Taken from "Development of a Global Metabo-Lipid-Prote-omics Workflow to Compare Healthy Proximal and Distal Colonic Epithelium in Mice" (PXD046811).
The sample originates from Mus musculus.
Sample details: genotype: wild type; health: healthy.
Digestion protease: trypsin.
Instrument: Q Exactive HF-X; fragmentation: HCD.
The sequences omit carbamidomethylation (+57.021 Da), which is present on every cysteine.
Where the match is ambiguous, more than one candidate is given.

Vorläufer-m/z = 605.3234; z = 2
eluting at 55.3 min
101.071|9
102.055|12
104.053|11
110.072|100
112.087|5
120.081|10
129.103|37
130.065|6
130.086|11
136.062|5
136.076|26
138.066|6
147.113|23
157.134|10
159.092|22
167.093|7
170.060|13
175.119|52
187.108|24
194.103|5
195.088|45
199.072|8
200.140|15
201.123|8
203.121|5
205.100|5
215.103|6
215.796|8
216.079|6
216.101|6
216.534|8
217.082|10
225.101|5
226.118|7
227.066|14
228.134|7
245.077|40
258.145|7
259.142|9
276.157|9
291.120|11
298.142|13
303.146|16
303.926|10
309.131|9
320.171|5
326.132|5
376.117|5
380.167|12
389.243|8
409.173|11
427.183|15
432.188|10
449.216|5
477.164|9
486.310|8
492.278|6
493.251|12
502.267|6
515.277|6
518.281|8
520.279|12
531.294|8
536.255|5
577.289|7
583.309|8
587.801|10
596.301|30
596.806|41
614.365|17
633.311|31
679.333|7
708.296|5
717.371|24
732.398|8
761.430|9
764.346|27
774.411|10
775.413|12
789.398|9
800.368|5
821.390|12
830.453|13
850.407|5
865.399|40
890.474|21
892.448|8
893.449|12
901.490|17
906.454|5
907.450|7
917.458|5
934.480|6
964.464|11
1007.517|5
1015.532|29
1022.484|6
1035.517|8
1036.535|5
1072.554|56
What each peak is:
175.119,y1
614.365,y5
761.430,y6
890.474,y7
320.171,b2
449.216,b3
821.390,b6
934.480,b7
1035.517,b8
259.142,y2-NH3
515.277,y8-NH3++
303.146,b2-NH3
432.188,b3-NH3
917.458,b7-NH3
596.806,precursor-NH3++
101.071,imm(Q)
102.055,imm(E)
112.087,imm(R-NH3)
120.081,imm(F)
136.076,imm(Y)
Call: YREFPQLTR (prob. 0.99)
Mods: none | Chemical formula: C55H84N16O15 | Precursor error: +1.7 ppm | From protein: NADH dehydrogenase [ubiquinone] 1 beta subcomplex subunit 2, mitochondrial (Ndufb2, Q9CPU2) | Residues: 44-52 | Taxon: Mus musculus | Order taken from the database: Y1-R2, P5-Q6
Further peaks fit a co-eluting peptide: HGNALWLNER/2 at m/z 605.31, with b2 195.088, b3 309.131, b4 380.167, b5 493.251, b6 679.333, y5 717.371, y6 830.453, y7 901.490, b8 906.454, y8 1015.532, y9 1072.554